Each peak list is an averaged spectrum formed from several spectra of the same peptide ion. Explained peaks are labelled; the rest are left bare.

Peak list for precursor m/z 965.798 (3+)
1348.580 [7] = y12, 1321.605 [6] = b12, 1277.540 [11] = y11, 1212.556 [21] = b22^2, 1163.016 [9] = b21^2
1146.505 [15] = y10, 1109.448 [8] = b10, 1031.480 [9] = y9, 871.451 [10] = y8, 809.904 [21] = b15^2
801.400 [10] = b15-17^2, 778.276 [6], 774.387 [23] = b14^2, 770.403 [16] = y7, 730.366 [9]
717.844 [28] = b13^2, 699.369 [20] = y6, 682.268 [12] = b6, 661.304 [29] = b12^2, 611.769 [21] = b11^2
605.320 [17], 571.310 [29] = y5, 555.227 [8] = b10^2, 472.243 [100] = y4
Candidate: HQTGEEPMAQLVLLAMDC[Carbamidomethyl]TAQVPEAR
Conf.: 0.99
Runners-up: none in contention
Modified residues: carbamidomethylation on C18 | Monoisotopic mass: 2894.3725 Da | Matched intensity: 93%

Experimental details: This one is from Zea mays. The experiment used CID for fragmentation.